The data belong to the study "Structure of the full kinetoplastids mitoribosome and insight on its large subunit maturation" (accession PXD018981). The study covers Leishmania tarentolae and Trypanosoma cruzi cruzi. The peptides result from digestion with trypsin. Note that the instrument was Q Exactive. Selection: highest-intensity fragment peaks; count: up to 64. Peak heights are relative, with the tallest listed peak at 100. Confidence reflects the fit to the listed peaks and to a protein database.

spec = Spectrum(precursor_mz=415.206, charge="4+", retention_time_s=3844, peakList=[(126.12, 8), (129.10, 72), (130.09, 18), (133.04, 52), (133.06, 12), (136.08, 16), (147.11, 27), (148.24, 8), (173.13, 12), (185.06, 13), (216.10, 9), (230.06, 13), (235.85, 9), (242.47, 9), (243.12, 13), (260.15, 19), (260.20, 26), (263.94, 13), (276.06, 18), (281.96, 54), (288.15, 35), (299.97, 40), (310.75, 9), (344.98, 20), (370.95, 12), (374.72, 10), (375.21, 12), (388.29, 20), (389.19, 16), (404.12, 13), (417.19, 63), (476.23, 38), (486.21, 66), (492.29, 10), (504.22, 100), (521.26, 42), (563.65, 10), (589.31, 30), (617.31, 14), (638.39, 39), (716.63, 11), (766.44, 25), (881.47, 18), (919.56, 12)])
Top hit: RMESLC(cam)DQSYKLK
Estimated probability: 0.99
Intensity explained: 73%
Precursor neutral mass: 1656.795 Da
Fragment matches:
129.10: y1-H2O
130.09: y1-NH3
133.04: imm. C(cam)
136.08: imm. Y
147.11: y1
216.10: QS internal
260.15: a2
260.20: y2
276.06: C(cam)D internal
288.15: b2
374.72: y6-H2O++
375.21: y6-NH3++
388.29: y3
389.19: a3
404.12: C(cam)DQ internal
417.19: b3
476.23: a4
486.21: b4-H2O
504.22: b4
521.26: y8++
589.31: a5
617.31: b5
638.39: y5
766.44: y6
881.47: y7